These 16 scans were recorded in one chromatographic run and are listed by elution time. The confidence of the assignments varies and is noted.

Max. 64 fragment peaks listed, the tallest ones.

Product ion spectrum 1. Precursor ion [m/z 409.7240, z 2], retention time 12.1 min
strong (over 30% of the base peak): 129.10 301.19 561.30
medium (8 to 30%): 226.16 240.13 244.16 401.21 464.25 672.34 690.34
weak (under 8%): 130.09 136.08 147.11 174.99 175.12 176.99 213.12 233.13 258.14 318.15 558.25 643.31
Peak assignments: y1 +K at 147.11, y2 +P at 244.16, y3 +G at 301.19, y4 +Y at 464.25, y5 +P at 561.30, y6 +E at 690.34, b2 +KE at 258.14, b6 at 672.34, y1-H2O at 129.10, y1-NH3 at 130.09, y2-H2O at 226.16, b2-H2O at 240.13, b5-NH3 at 558.25, p-NH3(2+) at 401.21, internal PYG at 318.15, Imm-Y at 136.08
Plausible peptides:
1) KEPYGPK: almost certain, 98%
Precursor mass error: +0.1 ppm
Matched intensity: 92%
Source protein: Uncharacterized protein (AFUA_1G13670, E9R0F1)

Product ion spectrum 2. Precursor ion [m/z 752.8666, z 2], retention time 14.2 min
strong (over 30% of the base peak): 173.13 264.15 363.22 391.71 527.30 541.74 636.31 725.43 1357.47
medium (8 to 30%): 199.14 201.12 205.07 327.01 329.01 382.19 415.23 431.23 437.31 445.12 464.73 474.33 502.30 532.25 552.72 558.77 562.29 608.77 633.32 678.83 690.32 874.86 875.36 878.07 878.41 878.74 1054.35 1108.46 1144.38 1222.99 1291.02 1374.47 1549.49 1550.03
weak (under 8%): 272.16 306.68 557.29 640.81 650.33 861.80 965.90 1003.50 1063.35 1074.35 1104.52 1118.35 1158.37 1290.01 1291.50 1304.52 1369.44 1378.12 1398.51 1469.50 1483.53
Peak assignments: y5 at 562.29, y6 +A at 633.32, y9 +NQQ at 1003.50, y10 +T at 1104.52, b2 +SI at 201.12, b3 +A at 272.16, y11-NH3(2+) at 608.77, a2 at 173.13
Plausible peptides:
1) SIAETNQQAAQESK: highly likely, 90%
Precursor mass error: +1.4 ppm
Matched intensity: 11%
Source protein: Mitochondrial ATP synthase epsilon chain domain-containing protein (AFUA_2G09310, Q4X1N8)

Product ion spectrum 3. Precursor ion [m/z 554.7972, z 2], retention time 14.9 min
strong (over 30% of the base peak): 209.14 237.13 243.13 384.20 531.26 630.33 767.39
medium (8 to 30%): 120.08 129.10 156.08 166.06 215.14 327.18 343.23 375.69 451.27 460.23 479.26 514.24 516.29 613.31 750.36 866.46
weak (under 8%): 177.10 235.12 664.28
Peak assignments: y4 at 460.23, y5 +A at 531.26, y6 +V at 630.33, y7 +H at 767.39, y7(2+) at 384.20, y8 +V at 866.46, b2 +IE at 243.13, b4 +VH at 479.26, y5-NH3 at 514.24, y6-NH3 at 613.31, y7-NH3 at 750.36, y7-NH3(2+) at 375.69, a2 at 215.14, a4 at 451.27, internal VH-CO at 209.14, internal VH at 237.13
Plausible peptides:
1) IEVHVANGRN: almost certain, 99%
Precursor mass error: +1.2 ppm
Matched intensity: 85%
Source protein: FG-GAP repeat protein, putative (AFUA_1G04130, Q4WK08)

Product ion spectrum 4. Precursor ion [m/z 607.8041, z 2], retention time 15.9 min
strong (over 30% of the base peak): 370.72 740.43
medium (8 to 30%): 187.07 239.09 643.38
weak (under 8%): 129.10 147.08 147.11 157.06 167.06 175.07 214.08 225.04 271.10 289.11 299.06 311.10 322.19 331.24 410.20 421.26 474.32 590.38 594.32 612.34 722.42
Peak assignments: y1 +K at 147.11, y3 +LA at 331.24, y7 at 643.38, y7(2+) at 322.19, y8 +P at 740.43, y8(2+) at 370.72, b2 +SS at 175.07, b4 +GG at 289.11, y1-H2O at 129.10, y8-H2O at 722.42, b2-H2O at 157.06, b3-H2O at 214.08, b4-H2O at 271.10, a2 at 147.08, internal GE at 187.07, internal PPSGA at 410.20
Plausible peptides:
1) SSGGGEPPSGALAK: highly likely, 90%
Precursor mass error: -0.2 ppm
Matched intensity: 80%
Source protein: Superoxide dismutase (AFUA_4G11580, Q4WQ50)

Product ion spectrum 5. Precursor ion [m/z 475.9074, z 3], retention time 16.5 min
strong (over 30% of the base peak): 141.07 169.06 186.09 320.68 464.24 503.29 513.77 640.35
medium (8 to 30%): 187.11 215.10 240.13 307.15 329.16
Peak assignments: y5 at 503.29, y6 +H at 640.35, y6(2+) at 320.68, y9(2+) +TAD at 464.24, y10(2+) +V at 513.77, b2 +AN at 186.09, b2-NH3 at 169.06, internal VD-CO at 187.11, internal VD at 215.10
Plausible peptides:
1) ANVDVTADHGTVAR: highly likely, 90%
Precursor mass error: -0.3 ppm
Matched intensity: 80%
Source protein: Probable beta-glucosidase L (bglL, Q4WGT3)

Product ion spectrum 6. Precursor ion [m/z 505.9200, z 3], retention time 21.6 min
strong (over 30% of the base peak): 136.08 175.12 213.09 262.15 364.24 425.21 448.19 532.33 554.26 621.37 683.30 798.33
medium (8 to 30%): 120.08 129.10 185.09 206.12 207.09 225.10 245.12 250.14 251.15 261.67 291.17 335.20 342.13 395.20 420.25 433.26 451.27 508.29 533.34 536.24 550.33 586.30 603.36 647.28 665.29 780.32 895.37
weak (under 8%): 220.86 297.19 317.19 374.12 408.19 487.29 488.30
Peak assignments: y1 +R at 175.12, y2 +S at 262.15, y3 +Y at 425.21, y4 +E at 554.26, y5 +E at 683.30, y6 +D at 798.33, y7(2+) +P at 448.19, b3 +LLH at 364.24, b4 +S at 451.27, b5 +V at 550.33, b6 +A at 621.37, y2-NH3 at 245.12, y3-NH3 at 408.19, y4-H2O at 536.24, y5-H2O at 665.29, y6-H2O at 780.32, b4-H2O at 433.26, b5-H2O at 532.33, b6-H2O at 603.36, internal PD-CO at 185.09, internal HS-H2O at 207.09, internal PD at 213.09, internal HS at 225.10, internal LH at 251.15, internal PDE at 342.13, internal DEE at 374.12, internal HSVA at 395.20, Imm-Y at 136.08
Plausible peptides:
1) LLHSVAPDEEYSR: almost certain, 99%
Precursor mass error: +1.1 ppm
Matched intensity: 82%
Source protein: Glycosyl hydrolase, putative (AFUA_2G00680, Q4WIT8)

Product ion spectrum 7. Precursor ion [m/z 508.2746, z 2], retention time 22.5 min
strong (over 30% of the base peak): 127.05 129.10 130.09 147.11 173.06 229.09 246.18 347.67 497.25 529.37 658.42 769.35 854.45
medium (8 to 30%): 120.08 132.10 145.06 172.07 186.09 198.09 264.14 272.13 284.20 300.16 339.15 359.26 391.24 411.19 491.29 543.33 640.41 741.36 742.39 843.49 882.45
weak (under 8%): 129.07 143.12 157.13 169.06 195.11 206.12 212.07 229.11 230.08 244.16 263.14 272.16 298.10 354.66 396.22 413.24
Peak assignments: y1 +K at 147.11, y2 +V at 246.18, y3 +L at 359.26, y5 +GL at 529.37, y6 +E at 658.42, y8 +GQ at 843.49, b2 +GD at 173.06, b3 +G at 230.08, y1-H2O at 129.10, y1-NH3 at 130.09, y6-H2O at 640.41, b3-H2O at 212.07, a2 at 145.06, internal GLL at 284.20, internal EGL at 300.16, internal EGLL at 413.24
Plausible peptides:
1) GDGQEGLLVK: almost certain, 98%
Precursor mass error: +0.1 ppm
Matched intensity: 41%
Source protein: Autophagy protein Atg27, putative (AFUA_1G15250, Q4WRS6)

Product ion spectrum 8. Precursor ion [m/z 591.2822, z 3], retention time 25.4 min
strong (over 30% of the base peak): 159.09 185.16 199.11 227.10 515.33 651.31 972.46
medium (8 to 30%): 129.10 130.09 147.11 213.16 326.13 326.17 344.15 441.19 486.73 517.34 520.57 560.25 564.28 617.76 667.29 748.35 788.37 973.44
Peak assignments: y1 +K at 147.11, y5 at 564.28, y6 +S at 651.31, y7 +H at 788.37, y9 +PS at 972.46, y9(2+) at 486.73, y10(2+) +M[+15.9949] at 560.25, y11(2+) +D at 617.76, y12(2+) +V at 667.29, y14(3+) +PE at 520.57, b2 +VI at 213.16, y1-H2O at 129.10, y1-NH3 at 130.09, a2 at 185.16, internal PE-CO at 199.11, internal PE at 227.10, internal EVD-H2O at 326.13, internal PEV at 326.17, internal EVD at 344.15, Imm-W at 159.09
Plausible peptides:
1) VIPEVDM[+15.9949]PSHSSSGWK: almost certain, 99%
Precursor mass error: +0.0 ppm
Matched intensity: 78%
Source protein: Beta-hexosaminidase (AFUA_8G05020, Q4WCB5)

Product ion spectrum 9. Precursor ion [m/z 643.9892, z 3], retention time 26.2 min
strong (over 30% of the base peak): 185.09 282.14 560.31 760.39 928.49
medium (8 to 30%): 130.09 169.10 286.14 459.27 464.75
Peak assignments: y4 at 459.27, y5 +T at 560.31, y7 +AE at 760.39, y9 +PA at 928.49, y9(2+) at 464.75, b2-H2O at 185.09, internal PA at 169.10
Plausible peptides:
1) TTAGEAATPTTPAAETGLNR: about even, 60%

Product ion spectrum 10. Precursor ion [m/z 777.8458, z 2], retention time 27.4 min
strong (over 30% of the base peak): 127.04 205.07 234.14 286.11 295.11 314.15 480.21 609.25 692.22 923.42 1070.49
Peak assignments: y2 +SK at 234.14, y4 +DM at 480.21, y5 +E at 609.25, y8 +TNV at 923.42, y9 +F at 1070.49, b3 +GNN at 286.11, internal NAQ at 314.15
Plausible peptides:
1) GNNAQFTNVEDMSK: highly likely, 90%
Precursor mass error: -0.6 ppm
Matched intensity: 61%
Source protein: Extracellular matrix protein, putative (AFUA_8G05410, Q4WC79)

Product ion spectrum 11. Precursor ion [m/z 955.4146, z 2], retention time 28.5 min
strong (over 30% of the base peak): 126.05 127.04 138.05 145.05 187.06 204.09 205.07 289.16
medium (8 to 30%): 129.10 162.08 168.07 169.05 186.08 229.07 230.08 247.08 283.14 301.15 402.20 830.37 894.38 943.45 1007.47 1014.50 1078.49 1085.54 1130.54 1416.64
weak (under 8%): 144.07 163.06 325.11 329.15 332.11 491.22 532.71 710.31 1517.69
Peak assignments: y3 +GGR at 289.16, y5 +SD at 491.22, y9 at 894.38, y10 +I at 1007.47, y11 +A at 1078.49, b3 +GDG at 230.08, b4 +V at 329.15, y9-CH4SO at 830.37, y11-CH4SO at 1014.50, y12-CH4SO at 1085.54, y15-CH4SO at 1416.64, y16-CH4SO at 1517.69, a4 at 301.15
Plausible peptides:
1) GDGVTDDTAAINAAM[+15.9949]SDGGR: highly likely, 90%
Precursor mass error: +1.4 ppm
Matched intensity: 23%
Source protein: Exo-beta-1,3-glucanase, putative (AFUA_6G13270, Q4WLJ9)

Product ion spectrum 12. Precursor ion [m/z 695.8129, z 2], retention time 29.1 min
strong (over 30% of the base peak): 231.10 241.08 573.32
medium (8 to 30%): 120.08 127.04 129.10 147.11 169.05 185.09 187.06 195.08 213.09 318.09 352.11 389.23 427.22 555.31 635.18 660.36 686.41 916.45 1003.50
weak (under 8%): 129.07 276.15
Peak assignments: y1 +K at 147.11, y2 +E at 276.15, y3 +L at 389.23, y5 +PS at 573.32, y6 +L at 686.41, y9 +SDD at 1003.50, y1-H2O at 129.10, y5-H2O at 555.31, b2-H2O at 241.08, a2 at 231.10, internal PS at 185.09, internal SDD at 318.09, internal PSLE at 427.22
Plausible peptides:
1) EEESDDLPSLEK: almost certain, 99%
Precursor mass error: -2.5 ppm
Matched intensity: 70%
Source protein: HHE domain protein (AFUA_8G01530, Q4WB97)

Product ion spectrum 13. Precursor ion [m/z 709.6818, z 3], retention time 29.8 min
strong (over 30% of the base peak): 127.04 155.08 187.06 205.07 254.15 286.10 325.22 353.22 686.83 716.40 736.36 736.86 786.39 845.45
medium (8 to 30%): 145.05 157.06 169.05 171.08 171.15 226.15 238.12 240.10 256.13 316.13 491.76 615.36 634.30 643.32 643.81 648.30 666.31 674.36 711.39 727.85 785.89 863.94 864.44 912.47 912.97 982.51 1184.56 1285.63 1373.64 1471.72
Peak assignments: y7 at 615.36, y8 +T at 716.40, y9 +E at 845.45, y10 +H at 982.51, y10(2+) at 491.76, y12 +SD at 1184.56, y13 +T at 1285.63, y13(2+) at 643.32, y14(2+) +S at 686.83, y15 +V at 1471.72, y15(2+) at 736.36, y16(2+) +V at 785.89, y18(2+) +GV at 863.94, y19(2+) +P at 912.47, y13-H2O(2+) at 634.30, y15-NH3(2+) at 727.85, b3-H2O at 286.10, internal TPG-H2O at 238.12, internal PGV at 254.15, internal TPG at 256.13, internal PGVV at 353.22, y13(2+)+i at 643.81, y18(2+)+i at 864.44, y19(2+)+i at 912.97
Plausible peptides:
1) DSTPGVVVSTSDHETGGLAAAR: almost certain, 99%
Precursor mass error: -0.2 ppm
Matched intensity: 57%
Source protein: Alkaline phosphatase (AFUA_2G03110, Q4WI47)

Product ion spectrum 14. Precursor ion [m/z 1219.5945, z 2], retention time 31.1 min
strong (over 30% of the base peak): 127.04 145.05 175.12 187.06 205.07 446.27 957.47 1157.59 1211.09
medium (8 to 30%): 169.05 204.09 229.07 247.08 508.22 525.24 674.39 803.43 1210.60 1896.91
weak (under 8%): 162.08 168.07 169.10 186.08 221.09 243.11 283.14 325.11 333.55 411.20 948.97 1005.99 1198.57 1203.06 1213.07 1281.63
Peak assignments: y1 +R at 175.12, y4 +SIA at 446.27, y6 +VE at 674.39, y7 +E at 803.43, y10 +PQE at 1157.59, y17(2+) at 957.47, b2 +PA at 169.10, b3 +N at 283.14, b4 +Q at 411.20, b5 +N at 525.24, y17-NH3 at 1896.91, y17-NH3(2+) at 948.97, y18-NH3(2+) at 1005.99, b5-NH3 at 508.22, p-NH3(2+) at 1211.09, internal NQ at 243.11
Plausible peptides:
1) PANQNPGNFANRPQEEVESIAR: highly likely, 90%
Precursor mass error: +0.4 ppm
Matched intensity: 48%
Source protein: Conidiation-specific protein (Con-10), putative (AFUA_6G03210, Q4WD20)

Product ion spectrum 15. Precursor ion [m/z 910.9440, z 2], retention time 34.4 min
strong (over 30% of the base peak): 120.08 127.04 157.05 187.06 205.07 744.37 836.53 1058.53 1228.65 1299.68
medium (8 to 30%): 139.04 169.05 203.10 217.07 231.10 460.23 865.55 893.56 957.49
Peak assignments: y5 at 460.23, y8 +NAV at 744.37, y10 +NV at 957.49, y11 +T at 1058.53, y13 +GL at 1228.65, y14 +A at 1299.68, b2 +TE at 231.10, a2 at 203.10, Imm-F at 120.08
Plausible peptides:
1) TESGFAGLTNVNAVNGGGR: highly likely, 90%
Precursor mass error: -4.3 ppm
Matched intensity: 40%
Source protein: Probable mannosyl-oligosaccharide alpha-1,2-mannosidase 1B (mns1B, Q4WRZ5)

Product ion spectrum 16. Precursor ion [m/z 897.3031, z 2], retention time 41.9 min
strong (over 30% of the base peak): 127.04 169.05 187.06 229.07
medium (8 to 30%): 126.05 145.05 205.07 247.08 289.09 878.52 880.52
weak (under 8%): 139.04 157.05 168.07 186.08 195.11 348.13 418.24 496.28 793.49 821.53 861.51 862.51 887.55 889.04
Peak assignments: none
Plausible peptides: none found

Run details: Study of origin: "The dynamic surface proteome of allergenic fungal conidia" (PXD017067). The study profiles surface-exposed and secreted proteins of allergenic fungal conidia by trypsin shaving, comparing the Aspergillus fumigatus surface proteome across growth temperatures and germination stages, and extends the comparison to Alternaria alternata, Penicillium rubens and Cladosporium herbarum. The sample: material: resting conidia. Proteins were digested with trypsin. Data acquired on Q Exactive.